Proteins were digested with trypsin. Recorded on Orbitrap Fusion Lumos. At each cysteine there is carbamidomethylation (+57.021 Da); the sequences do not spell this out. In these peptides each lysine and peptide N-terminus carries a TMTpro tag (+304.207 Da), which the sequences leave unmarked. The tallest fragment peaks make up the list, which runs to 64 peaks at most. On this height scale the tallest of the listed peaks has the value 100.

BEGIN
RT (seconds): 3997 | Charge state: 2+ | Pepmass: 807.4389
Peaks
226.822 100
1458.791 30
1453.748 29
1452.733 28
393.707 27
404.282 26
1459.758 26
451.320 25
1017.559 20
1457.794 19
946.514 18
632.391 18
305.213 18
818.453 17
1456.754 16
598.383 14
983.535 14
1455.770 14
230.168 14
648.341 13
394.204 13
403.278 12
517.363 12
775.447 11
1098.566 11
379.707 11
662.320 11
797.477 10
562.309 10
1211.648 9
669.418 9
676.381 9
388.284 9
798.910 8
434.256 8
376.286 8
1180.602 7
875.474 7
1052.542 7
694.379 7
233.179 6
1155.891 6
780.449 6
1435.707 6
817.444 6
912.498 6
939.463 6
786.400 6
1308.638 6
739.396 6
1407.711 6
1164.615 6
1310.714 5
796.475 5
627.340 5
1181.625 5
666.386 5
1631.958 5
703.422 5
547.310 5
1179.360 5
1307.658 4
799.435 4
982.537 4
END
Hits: {"EQLAEVAAHWR": "90%"}
Modifications: only the fixed ones; Elemental formula: C66[13C]7H113N19[15N]2O20; Precursor mass error: -0.9 ppm; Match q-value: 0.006; Observed mass: 1612.863 Da
Interpreted peaks:
305.213,tag ion
434.256,b1
562.309,b2
627.340,b9++
739.396,y6
798.910,precursor-NH3++
875.474,b5
939.463,y8
1052.542,y9
1180.602,y10
Looks chimeric with: VIDADQAFK (2+, m/z 807.97): y1 451.320, b2 517.363, y2 598.383, b3 632.391, y3 669.418, b4 703.422, y4 797.477, b5 818.453, b6 946.514, y6 983.535, y7 1098.566, b8 1164.615, y8 1211.648